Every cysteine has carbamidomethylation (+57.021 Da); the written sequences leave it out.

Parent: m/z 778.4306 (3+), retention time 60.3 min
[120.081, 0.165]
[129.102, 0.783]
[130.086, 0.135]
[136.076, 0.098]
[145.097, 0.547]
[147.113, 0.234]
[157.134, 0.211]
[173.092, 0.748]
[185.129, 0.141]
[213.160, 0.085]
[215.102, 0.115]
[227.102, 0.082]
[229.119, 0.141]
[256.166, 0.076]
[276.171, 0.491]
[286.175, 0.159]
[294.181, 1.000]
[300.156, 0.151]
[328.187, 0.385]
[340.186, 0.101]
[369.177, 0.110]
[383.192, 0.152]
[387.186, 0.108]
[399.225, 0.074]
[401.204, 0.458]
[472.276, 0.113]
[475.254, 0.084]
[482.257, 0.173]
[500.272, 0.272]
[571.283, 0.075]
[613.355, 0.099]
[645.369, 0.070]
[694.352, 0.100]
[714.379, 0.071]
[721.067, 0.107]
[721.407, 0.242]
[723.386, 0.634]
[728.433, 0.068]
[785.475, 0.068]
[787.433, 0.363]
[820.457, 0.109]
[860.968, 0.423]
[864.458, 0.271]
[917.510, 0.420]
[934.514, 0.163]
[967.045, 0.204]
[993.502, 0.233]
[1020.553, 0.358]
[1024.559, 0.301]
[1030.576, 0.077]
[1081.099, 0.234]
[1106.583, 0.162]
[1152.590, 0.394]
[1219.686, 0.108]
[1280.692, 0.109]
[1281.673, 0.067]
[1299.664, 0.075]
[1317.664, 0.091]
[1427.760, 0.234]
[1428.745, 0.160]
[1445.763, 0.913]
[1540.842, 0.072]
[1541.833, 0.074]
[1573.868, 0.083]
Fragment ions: y1 +K = 147.113, y2 +F = 294.181, y5 +RED = 694.352, y7 +GI = 864.458, y8 +E = 993.502, y9 +L = 1106.583, y12 +PEL = 1445.763, y12^2+ = 723.386, y13 +K = 1573.868, y13^2+ = 787.433, y14^2+ +F = 860.968, y15^2+ +I = 917.510, y16^2+ +V = 967.045, y17^2+ +D = 1024.559, y18^2+ +L = 1081.099, y18^3+ = 721.067, b2 +TA = 173.092, b3 +L = 286.175, b4 +D = 401.204, b5 +V = 500.272, b6 +I = 613.355, b18^2+ = 1020.553, y1-18 = 129.102, y1-17 = 130.086, y2-18 = 276.171, y12-18 = 1427.760, y12-17 = 1428.745, y12-18^2+ = 714.379, b4-18 = 383.192, b5-18 = 482.257, a2 = 145.097, a5 = 472.276, AL-28 internal = 157.134, AL internal = 185.129, VI internal = 213.160, DV internal = 215.102, PE internal = 227.102, LD internal = 229.119, ALD internal = 300.156, LDV internal = 328.187, PEL internal = 340.186, ALDV internal = 399.225, DVIF internal = 475.254, immonium F = 120.081, y18^3+ isotope = 721.407
Likeliest peptide: TALDVIFKPELLEGIREDFK, near certain
Molecular formula: C108H173N25O32
Observed mass: 2332.270 Da
Order not fixed by the main ion series: T1-A2, P9-L11, G14-I15, R16-D18

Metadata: The biological source of the sample is Homo sapiens. Peptides were fragmented with HCD.